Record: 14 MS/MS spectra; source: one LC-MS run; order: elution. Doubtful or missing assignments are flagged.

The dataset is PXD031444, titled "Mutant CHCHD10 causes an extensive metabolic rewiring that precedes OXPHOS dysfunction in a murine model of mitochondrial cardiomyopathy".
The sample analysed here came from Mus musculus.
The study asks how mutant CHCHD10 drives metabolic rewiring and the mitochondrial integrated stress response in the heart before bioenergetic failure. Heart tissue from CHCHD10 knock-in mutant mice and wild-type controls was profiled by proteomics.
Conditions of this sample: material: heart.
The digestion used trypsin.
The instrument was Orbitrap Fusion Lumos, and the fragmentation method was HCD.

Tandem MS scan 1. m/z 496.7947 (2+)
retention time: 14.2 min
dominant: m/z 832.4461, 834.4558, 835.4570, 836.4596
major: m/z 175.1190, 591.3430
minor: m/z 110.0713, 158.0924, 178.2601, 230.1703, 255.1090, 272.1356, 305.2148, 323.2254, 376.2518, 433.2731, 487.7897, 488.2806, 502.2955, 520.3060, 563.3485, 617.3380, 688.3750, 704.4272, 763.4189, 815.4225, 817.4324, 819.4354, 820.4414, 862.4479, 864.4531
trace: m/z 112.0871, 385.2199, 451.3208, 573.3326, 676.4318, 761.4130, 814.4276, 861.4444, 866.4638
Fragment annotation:
y1: 175.1190
y6: 617.3380
b1: 376.2518
b2: 433.2731
b3: 520.3060
b4: 591.3430
b5: 704.4272
y1-NH3: 158.0924
y2-NH3: 272.1356
y3-NH3: 385.2199
b3-H2O: 502.2955
b4-H2O: 573.3326
a4: 563.3485
a5: 676.4318
p-H2O^2: 487.7897
p-NH3^2: 488.2806
imm(R-NH3): 112.0871
whole tag: 305.2148
Peptide: (+304.21)-AGSALNR [near certain]
Bond coverage: 6 of 6
Precursor neutral mass: 991.575 Da
Order not fixed by the main ion series: none

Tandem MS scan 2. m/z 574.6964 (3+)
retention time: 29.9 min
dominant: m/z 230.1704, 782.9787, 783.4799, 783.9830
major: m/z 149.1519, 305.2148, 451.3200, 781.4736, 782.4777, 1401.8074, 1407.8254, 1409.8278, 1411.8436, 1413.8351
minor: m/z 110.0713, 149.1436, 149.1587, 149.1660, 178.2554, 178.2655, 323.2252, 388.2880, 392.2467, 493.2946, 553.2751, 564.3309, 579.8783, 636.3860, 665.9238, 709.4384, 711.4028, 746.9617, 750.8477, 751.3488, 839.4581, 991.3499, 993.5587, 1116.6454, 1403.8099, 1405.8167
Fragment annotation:
y1: 451.3200
y4^2: 579.8783
y6^2: 665.9238
b1: 392.2467
b2: 493.2946
b3: 564.3309
b4: 711.4028
b5: 839.4581
b6^2: 636.3860
whole tag: 305.2148
Peptide: (+304.21)-STAFQK(+304.21)K(+304.21) [very likely]
Bond coverage: 6 of 6
Precursor neutral mass: 1721.067 Da
Order not fixed by the main ion series: none

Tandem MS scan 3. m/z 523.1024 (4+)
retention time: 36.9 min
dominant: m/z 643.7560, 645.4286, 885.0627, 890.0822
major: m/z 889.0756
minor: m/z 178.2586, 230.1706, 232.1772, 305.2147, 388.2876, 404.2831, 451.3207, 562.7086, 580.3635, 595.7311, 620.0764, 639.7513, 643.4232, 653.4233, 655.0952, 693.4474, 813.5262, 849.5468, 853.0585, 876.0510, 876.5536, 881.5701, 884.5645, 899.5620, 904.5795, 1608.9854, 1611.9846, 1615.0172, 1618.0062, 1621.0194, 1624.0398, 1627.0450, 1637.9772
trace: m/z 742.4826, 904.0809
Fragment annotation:
y1: 451.3207
y2: 580.3635
y3: 693.4474
y6^3: 562.7086
b1: 404.2831
whole tag: 305.2147
Peptide: (+304.21)-VK(+304.21)QK(+304.21)LEK(+304.21) [very likely]
Bond coverage: 4 of 6
Precursor neutral mass: 2088.380 Da
Order not fixed by the main ion series: K2-K4

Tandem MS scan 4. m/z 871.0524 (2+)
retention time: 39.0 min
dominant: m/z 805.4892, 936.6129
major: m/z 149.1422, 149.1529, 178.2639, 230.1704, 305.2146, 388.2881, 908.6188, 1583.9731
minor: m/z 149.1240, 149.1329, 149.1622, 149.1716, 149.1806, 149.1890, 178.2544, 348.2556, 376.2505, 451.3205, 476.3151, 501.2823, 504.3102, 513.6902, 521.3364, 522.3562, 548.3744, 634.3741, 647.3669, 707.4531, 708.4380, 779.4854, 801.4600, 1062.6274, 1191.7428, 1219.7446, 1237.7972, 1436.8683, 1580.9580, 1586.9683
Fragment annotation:
y1: 451.3205
y2: 522.3562
y3: 708.4380
y4: 805.4892
y5: 1237.7972
b1: 376.2505
b2: 504.3102
b3: 936.6129
b5: 1219.7446
a1: 348.2556
a2: 476.3151
a3: 908.6188
a5: 1191.7428
whole tag: 305.2146
Peptide: (+304.21)-AQK(+304.21)PWAK(+304.21) [near certain]
Bond coverage: 6 of 6
Precursor neutral mass: 1740.090 Da
Order not fixed by the main ion series: none

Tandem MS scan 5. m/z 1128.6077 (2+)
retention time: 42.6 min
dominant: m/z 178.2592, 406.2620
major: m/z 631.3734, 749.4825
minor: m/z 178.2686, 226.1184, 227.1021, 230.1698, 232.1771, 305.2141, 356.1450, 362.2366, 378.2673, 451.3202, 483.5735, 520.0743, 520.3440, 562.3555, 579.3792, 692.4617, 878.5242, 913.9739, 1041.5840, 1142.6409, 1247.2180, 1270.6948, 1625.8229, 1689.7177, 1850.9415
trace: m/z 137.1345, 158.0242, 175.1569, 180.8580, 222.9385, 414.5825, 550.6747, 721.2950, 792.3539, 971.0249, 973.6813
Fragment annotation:
y1: 451.3202
y2: 579.3792
y3: 692.4617
y4: 749.4825
y5: 878.5242
y6: 1041.5840
y7: 1142.6409
y9: 1270.6948
y12: 1625.8229
y14: 1850.9415
b1: 406.2620
b3: 631.3734
y2-NH3: 562.3555
a1: 378.2673
internal PQ: 226.1184
internal PE: 227.1021
internal PEE: 356.1450
whole tag: 305.2141
Peptide: (+304.21)-TPQPEEGATYEGIQK(+304.21) [near certain]
Bond coverage: 10 of 14
Precursor neutral mass: 2255.201 Da
Order not fixed by the main ion series: P2-Q3, P4-E6, G7-A8

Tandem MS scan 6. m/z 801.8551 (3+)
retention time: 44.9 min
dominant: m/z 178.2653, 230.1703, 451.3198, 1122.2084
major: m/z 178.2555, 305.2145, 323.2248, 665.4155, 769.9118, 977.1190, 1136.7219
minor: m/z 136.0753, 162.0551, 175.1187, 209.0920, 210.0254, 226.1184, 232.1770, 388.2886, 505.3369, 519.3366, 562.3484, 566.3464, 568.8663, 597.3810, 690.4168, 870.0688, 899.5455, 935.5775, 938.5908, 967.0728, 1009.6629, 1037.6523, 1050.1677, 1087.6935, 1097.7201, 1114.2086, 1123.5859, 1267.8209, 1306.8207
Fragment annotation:
y1: 451.3198
y2: 566.3464
y3: 665.4155
y4: 1097.7201
y6: 1267.8209
b4: 938.5908
b5: 1037.6523
b5^2: 519.3366
b6: 1136.7219
b6^2: 568.8663
b7^2: 597.3810
b8: 1306.8207
b9^2: 870.0688
b11^2: 977.1190
a5: 1009.6629
whole tag: 305.2145
Peptide: (+304.21)-SK(+304.21)GGVVGIK(+304.21)VDK(+304.21) [near certain]
Bond coverage: 8 of 11
Precursor neutral mass: 2402.543 Da
Order not fixed by the main ion series: S1-G4

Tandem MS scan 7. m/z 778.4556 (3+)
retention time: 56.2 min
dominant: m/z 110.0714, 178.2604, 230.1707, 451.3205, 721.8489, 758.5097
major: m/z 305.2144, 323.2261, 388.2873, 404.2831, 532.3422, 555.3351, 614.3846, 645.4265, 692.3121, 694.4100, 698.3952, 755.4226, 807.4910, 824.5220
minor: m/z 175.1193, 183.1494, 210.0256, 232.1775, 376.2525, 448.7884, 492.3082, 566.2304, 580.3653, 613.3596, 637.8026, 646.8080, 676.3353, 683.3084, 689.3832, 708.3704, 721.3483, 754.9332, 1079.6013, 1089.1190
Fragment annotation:
y1: 451.3205
y2: 614.3846
y4: 824.5220
b1: 376.2525
b4^2: 555.3351
b7^2: 698.3952
b8^2: 755.4226
y4-NH3: 807.4910
whole tag: 305.2144
Peptide: (+304.21)-AK(+304.21)WDTANNPLYK(+304.21) [near certain]
Bond coverage: 6 of 11
Precursor neutral mass: 2332.345 Da
Order not fixed by the main ion series: K2-D4, T5-N7, P9-L10

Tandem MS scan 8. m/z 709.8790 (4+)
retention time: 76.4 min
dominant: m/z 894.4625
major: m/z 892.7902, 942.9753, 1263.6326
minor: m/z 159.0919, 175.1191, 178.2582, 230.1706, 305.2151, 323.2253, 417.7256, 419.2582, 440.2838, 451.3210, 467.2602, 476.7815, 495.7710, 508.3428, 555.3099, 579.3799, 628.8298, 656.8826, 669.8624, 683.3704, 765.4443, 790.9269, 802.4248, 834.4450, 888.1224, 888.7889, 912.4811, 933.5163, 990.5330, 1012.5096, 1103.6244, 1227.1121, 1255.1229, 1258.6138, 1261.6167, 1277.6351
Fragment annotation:
y1: 451.3210
y5^2: 419.2582
b6: 990.5330
b6^2: 495.7710
b7: 1103.6244
b8: 1263.6326
b12-H2O^2: 834.4450
imm(W): 159.0919
whole tag: 305.2151
Peptide: (+304.21)-SRDETPLC(+57.02)TIAHWQDSLAK(+304.21) [toss-up]
Precursor neutral mass: 2835.487 Da

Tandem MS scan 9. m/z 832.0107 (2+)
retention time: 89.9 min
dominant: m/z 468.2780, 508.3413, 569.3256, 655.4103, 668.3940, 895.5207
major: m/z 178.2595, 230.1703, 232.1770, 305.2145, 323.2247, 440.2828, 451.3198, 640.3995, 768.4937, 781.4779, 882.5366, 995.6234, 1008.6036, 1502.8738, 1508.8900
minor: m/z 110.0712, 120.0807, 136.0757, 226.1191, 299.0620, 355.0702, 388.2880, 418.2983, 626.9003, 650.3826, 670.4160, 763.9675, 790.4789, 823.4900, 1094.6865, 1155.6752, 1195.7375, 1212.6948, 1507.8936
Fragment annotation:
y1: 451.3198
y2: 508.3413
y3: 655.4103
y4: 768.4937
y5: 882.5366
y6: 995.6234
y7: 1094.6865
y8: 1195.7375
b1: 468.2780
b2: 569.3256
b3: 668.3940
b4: 781.4779
b5: 895.5207
b6: 1008.6036
b7: 1155.6752
b8: 1212.6948
b3-H2O: 650.3826
a1: 440.2828
a3: 640.3995
p-NH3^2: 823.4900
imm(F): 120.0807
imm(Y): 136.0757
whole tag: 305.2145
Peptide: (+304.21)-YTVINLFGK(+304.21) [near certain]
Bond coverage: 8 of 8
Precursor neutral mass: 1662.007 Da
Order not fixed by the main ion series: none

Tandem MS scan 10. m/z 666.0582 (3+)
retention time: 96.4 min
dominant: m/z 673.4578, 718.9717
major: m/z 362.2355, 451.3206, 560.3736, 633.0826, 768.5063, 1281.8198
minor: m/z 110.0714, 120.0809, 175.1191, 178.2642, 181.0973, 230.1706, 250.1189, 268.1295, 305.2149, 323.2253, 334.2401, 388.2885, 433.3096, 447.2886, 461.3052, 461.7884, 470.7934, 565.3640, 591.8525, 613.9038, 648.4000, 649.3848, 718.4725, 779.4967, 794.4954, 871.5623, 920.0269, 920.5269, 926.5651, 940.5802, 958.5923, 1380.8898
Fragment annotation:
y1: 175.1191
b2: 560.3736
b3: 673.4578
b7^2: 591.8525
imm(F): 120.0809
whole tag: 305.2149
Peptide: (+304.21)-RVIQYFAVIAAIGDR [very likely]
Bond coverage: 4 of 14
Precursor neutral mass: 1995.153 Da
Order not fixed by the main ion series: R1-V2, Q4-A7, V8-D14
Likely interfering peptide: (+304.21)-AAILPTSIFLTNK(+304.21) (3+), giving b2 447.2886, y1 451.3206, y2 565.3640, y4 779.4967, b6 871.5623, y5 926.5651, b7 958.5923

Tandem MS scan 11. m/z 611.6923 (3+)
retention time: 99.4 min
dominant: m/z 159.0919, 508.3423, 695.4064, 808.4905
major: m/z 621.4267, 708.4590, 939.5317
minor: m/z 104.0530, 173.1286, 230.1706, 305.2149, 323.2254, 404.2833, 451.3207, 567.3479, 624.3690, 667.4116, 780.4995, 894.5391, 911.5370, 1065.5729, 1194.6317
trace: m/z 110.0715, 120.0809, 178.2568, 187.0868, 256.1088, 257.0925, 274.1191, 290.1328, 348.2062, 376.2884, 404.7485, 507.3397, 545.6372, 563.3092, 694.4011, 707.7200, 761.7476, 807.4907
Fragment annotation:
y1: 451.3207
y2: 508.3423
y3: 621.4267
y4: 708.4590
y5: 894.5391
b1: 404.2833
b2: 567.3479
b3: 624.3690
b4: 695.4064
b5: 808.4905
b6: 939.5317
b8-H2O: 1194.6317
a1: 376.2884
a4: 667.4116
a5: 780.4995
a6: 911.5370
internal WS-H2O: 256.1088
internal WS: 274.1191
imm(M): 104.0530
imm(W): 159.0919
whole tag: 305.2149
Peptide: (+304.21)-VYGALMWSLGK(+304.21) [near certain]
Bond coverage: 10 of 10
Precursor neutral mass: 1832.055 Da
Order not fixed by the main ion series: none

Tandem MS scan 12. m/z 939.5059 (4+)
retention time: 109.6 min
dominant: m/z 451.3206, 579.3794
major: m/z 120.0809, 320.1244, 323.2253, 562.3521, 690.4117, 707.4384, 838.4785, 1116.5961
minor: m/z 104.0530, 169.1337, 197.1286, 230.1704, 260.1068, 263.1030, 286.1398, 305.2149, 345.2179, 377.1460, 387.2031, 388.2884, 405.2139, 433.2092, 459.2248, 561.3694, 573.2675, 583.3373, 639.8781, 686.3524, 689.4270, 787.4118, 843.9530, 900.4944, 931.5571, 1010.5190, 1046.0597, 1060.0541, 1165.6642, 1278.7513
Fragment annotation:
y1: 451.3206
y2: 579.3794
y3: 707.4384
y4: 838.4785
b16^2: 1010.5190
b17^2: 1060.0541
b18^2: 1116.5961
y2-H2O: 561.3694
y2-NH3: 562.3521
y3-H2O: 689.4270
y3-NH3: 690.4117
internal PV-CO: 169.1337
internal PV: 197.1286
internal MQ: 260.1068
internal FD: 263.1030
internal DGI: 286.1398
internal FDN: 377.1460
internal PVFD: 459.2248
internal PVFDN: 573.2675
internal PVFDNL: 686.3524
imm(M): 104.0530
imm(F): 120.0809
whole tag: 305.2149
Peptide: (+304.21)-FDGILGMGYPHISVNNVLPVFDNLMQQK(+304.21) [very likely]
Bond coverage: 7 of 27
Precursor neutral mass: 3753.994 Da
Order not fixed by the main ion series: F1-N16, P19-L24

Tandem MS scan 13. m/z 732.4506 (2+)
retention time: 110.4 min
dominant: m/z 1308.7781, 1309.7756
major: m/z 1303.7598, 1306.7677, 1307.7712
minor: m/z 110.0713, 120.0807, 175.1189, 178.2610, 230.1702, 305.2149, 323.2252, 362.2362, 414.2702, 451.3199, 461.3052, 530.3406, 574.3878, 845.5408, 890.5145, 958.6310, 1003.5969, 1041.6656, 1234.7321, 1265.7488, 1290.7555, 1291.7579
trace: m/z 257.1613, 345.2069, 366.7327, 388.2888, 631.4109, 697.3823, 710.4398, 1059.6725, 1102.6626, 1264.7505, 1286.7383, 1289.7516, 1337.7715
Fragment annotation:
y1: 175.1189
y8: 890.5145
y9: 1003.5969
y10: 1102.6626
b1: 362.2362
b2: 461.3052
b3: 574.3878
b4: 631.4109
b6: 845.5408
b7: 958.6310
b8: 1059.6725
y2-NH3: 257.1613
b8-H2O: 1041.6656
whole tag: 305.2149
Peptide: (+304.21)-GVLGTILTMVR [near certain]
Bond coverage: 8 of 10
Precursor neutral mass: 1462.887 Da
Order not fixed by the main ion series: T5-I6, M9-V10

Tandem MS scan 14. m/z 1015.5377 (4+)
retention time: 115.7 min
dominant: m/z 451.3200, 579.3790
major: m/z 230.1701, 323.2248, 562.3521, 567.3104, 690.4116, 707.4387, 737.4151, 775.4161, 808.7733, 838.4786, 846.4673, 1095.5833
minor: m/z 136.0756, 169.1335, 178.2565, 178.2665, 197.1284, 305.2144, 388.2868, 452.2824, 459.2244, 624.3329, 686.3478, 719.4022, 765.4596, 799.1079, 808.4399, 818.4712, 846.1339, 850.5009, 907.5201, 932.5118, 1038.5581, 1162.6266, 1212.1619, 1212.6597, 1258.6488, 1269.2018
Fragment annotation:
y1: 451.3200
y2: 579.3790
y3: 765.4596
y5: 1038.5581
y6: 1095.5833
b3: 719.4022
b4: 818.4712
b5: 932.5118
y2-NH3: 562.3521
whole tag: 305.2144
Peptide: (+304.21)-IWDVNVNSVVSTFPM(+15.99)GSNVLDQQLGC(+57.02)LWQK(+304.21) [very likely]
Bond coverage: 8 of 29
Precursor neutral mass: 4058.122 Da
Order not fixed by the main ion series: I1-D3, V6-L24, C26-L27